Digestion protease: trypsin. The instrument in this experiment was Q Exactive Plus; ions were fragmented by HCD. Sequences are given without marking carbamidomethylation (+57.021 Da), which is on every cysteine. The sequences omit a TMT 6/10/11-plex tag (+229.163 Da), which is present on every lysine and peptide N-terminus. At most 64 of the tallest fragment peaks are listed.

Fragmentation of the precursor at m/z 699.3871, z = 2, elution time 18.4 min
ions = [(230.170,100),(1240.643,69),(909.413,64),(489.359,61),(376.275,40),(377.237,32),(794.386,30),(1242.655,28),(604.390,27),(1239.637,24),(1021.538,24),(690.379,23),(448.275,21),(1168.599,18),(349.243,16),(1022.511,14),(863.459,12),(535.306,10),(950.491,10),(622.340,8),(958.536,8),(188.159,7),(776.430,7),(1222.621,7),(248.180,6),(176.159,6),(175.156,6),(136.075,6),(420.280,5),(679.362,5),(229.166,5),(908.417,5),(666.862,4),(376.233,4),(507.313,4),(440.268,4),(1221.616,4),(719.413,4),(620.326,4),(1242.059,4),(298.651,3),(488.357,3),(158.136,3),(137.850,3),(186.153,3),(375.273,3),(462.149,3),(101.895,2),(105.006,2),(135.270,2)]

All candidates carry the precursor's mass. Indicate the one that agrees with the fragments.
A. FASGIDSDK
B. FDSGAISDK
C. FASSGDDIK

The answer is C. Matched b and y ions stand at 8 for A, 4 for B and 16 for C.

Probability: 99%
Assignments:
| m/z | ion |
|---|---|
| 230.170 | whole tag |
| 909.413 | b(7) |
| 489.359 | y(2) |
| 376.275 | y(1) |
| 377.237 | b(1) |
| 794.386 | b(6) |
| 604.390 | y(3) |
| 1021.538 | y(8) |
| 690.379 | p-18^2 |
| 448.275 | b(2) |
| 349.243 | a(1) |
| 1022.511 | b(8) |
| 863.459 | y(6) |
| 535.306 | b(3) |
| 950.491 | y(7) |
| 622.340 | b(4) |
| 776.430 | y(5) |
| 420.280 | a(2) |
| 679.362 | b(5) |
| 507.313 | a(3) |
| 719.413 | y(4) |